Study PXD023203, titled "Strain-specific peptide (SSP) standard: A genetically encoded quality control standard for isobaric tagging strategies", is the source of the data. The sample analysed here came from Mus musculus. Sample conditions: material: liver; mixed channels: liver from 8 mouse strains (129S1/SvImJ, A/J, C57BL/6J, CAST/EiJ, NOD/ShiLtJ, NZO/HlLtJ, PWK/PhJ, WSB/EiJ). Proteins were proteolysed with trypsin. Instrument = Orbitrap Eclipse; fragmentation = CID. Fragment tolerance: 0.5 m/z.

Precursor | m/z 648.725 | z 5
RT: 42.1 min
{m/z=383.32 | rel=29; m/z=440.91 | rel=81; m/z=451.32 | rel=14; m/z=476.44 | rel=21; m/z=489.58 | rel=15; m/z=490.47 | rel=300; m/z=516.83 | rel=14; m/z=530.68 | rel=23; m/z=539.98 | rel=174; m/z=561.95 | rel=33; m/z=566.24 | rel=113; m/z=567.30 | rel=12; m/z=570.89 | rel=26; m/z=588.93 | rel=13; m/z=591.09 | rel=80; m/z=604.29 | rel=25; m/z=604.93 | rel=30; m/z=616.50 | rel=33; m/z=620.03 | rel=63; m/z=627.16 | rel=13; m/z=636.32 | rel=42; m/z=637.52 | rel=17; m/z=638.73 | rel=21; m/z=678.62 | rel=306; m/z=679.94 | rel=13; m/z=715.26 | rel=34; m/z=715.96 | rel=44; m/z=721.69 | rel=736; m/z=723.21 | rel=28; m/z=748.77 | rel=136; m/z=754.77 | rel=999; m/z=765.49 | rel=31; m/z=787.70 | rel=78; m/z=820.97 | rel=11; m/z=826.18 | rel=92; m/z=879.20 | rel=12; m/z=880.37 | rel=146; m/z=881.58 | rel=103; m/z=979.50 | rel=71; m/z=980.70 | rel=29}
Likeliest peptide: [TMTpro]-DSEEDVVETPAVSHDEHTHQEIK[TMTpro]
Estimated probability: 0.90
Other candidates: -
Modifications: a TMTpro tag on the N-terminus and a TMTpro tag on K23
Elemental formula: C125[13C]14H217N33[15N]4O51
Calculated mass: 3238.5875 Da
Matched intensity: 77%
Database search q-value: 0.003
Species: Mus musculus
Measured neutral mass: 3238.589 Da
Stretches of unproven order: D1-E3, T9-K23
Identified fragments: 754.77 (y17+++) | 721.69 (y16+++) | 678.62 (y15+++) | 490.47 (b6++) | 539.98 (b7++) | 880.37 (b5) | 748.77 (y17-H2O+++ or y17-NH3+++) | 826.18 (y19+++) | 440.91 (b5++) | 979.50 (b6) | 636.32 (b3) | 765.49 (b4)